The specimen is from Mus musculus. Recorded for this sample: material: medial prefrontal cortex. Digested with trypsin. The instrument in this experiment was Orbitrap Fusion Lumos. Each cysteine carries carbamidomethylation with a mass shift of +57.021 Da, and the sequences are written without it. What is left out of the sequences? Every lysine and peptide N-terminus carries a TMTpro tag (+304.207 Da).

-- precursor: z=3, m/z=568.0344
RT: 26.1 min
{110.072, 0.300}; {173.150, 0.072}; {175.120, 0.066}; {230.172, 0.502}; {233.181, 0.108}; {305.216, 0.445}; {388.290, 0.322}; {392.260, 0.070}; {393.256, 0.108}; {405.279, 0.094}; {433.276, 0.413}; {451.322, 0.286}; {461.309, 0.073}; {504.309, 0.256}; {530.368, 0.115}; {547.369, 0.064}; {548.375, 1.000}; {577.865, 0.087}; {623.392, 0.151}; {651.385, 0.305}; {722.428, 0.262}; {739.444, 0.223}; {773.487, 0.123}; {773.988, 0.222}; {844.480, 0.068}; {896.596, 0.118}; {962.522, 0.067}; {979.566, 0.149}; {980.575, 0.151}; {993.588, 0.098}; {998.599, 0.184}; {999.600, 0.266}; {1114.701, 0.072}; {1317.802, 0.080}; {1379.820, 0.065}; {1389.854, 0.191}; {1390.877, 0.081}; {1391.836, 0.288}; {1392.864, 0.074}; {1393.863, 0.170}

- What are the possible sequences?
  QAFAKPK
Probability correct: 0.99

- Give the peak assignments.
  305.216 = tag ion, 405.279 = a1, 433.276 = b1, 451.322 = y1, 504.309 = b2, 530.368 = y2-H2O, 548.375 = y2, 577.865 = b5++, 623.392 = a3, 651.385 = b3

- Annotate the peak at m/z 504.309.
  The ion at m/z 504.309 is b2, corresponding to the first 2 residues (QA), charge 1+.